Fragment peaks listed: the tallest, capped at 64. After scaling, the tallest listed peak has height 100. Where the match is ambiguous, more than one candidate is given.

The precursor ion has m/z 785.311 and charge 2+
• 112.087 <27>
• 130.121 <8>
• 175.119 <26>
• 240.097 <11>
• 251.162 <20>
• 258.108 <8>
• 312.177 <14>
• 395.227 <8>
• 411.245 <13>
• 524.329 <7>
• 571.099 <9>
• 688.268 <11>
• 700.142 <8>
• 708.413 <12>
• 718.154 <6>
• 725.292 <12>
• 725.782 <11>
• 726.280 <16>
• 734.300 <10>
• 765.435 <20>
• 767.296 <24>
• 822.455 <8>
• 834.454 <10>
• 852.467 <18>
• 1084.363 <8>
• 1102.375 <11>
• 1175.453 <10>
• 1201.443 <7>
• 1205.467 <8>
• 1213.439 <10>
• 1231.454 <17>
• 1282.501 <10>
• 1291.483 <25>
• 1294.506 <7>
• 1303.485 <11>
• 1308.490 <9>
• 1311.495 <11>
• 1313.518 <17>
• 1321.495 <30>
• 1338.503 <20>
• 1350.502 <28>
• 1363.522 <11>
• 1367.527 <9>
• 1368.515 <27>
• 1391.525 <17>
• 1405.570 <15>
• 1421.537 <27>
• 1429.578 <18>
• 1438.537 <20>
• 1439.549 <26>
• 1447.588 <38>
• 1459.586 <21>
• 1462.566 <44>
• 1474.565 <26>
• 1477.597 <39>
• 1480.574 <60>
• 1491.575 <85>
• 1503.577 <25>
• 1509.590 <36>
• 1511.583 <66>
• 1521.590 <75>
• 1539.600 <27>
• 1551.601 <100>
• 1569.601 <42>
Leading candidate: QEYDESGPSIVHR with an iron(III) ion in place of three protons (+52.911 Da) (unlocalised)
Probability correct: 40%
Runners-up: other 60%
Annotated peaks:
precursor: 1569.601
imm(R-NH3): 112.087
y1: 175.119
y7: 765.435
y8: 852.467
y2: 312.177
y3: 411.245
y6: 708.413
b2-H2O: 240.097
y8-H2O: 834.454
b4-H2O: 571.099
b5-H2O: 700.142
b2: 258.108
y4: 524.329
y11-H2O: 1294.506
b5: 718.154

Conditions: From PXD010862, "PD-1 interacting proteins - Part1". The sample analysed here came from Mus musculus. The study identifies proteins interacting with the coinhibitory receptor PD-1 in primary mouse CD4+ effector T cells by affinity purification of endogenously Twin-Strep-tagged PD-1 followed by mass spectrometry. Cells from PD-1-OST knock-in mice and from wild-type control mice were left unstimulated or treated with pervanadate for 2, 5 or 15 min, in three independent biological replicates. Digestion: trypsin. Data were collected on Orbitrap Fusion Lumos. Charge deconvolution was applied to those fragments whose charge was readable.